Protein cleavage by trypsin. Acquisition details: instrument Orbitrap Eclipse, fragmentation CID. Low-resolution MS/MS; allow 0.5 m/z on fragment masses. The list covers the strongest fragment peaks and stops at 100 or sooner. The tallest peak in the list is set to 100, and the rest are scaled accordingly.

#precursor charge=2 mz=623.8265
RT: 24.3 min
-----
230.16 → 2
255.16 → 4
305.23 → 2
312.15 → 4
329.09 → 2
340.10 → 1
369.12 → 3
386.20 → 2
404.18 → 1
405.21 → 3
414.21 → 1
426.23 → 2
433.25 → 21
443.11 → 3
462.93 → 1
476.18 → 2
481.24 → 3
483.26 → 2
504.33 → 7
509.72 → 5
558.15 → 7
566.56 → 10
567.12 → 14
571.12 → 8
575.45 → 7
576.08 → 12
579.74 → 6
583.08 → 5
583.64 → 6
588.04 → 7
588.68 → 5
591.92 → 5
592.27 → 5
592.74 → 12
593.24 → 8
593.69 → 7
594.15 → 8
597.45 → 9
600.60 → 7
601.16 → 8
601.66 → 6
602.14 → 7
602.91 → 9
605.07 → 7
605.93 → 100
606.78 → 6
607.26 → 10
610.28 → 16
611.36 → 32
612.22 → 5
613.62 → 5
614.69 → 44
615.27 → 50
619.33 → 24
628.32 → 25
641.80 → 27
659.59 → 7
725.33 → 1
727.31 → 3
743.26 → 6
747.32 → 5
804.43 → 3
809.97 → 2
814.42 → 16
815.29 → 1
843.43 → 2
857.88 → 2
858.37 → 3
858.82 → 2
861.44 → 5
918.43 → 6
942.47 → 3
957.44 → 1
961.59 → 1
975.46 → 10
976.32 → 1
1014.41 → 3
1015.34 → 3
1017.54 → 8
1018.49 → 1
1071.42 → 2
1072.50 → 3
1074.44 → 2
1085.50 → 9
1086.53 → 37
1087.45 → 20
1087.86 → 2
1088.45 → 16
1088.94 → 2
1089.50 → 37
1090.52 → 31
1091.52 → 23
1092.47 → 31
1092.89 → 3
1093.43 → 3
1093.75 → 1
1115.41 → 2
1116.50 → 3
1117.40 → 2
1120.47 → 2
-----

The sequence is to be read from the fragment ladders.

Precursor at m/z 623.8265 and 2+, hence neutral mass 1245.638 Da.

y series, C-terminal residue first, counted from water plus a proton (19.018):
y(n) 386.20: +367.18 = an open gap
y(n) 628.32: +242.12 = possibly E + L/I, or N + Q
y(n) 743.26: +114.94 = D
y(n) 814.42: +71.16 = A
MH+ minus the last y ion: 432.23 = Q with the terminal +304.21

b ladder from the N-terminus, baseline proton = 1.007:
b1 433.25: +432.24 = Q with the terminal +304.21
b2 504.33: +71.08 = A
b3 619.33: +115.00 = D
b4 747.32: +127.99 = Q
b5 804.43: +57.11 = G
b6 861.44: +57.01 = G
b7 918.43: +56.99 = G
b8 975.46: +57.03 = G
b9 1072.50: +97.04 = P
The gap from the last b ion to the whole peptide (MH+, less water) is 156.14, which corresponds to R

This spectrum was matched to [TMTpro]-QADQGGGGPR, which has a computed mass of 1245.639 Da.

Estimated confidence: almost certain, 99%
Ion assignments: 255.16 = y2-NH3, 312.15 = y3-NH3, 386.20 = y4, 405.21 = a1, 433.25 = b1, 504.33 = b2, 610.28 = y7-H2O, 615.27 = p-H2O++, 619.33 = b3, 628.32 = y7, 743.26 = y8, 747.32 = b4, 804.43 = b5, 814.42 = y9, 815.29 = y9 iso1, 861.44 = b6, 918.43 = b7, 975.46 = b8, 976.32 = b8 iso1, 1072.50 = b9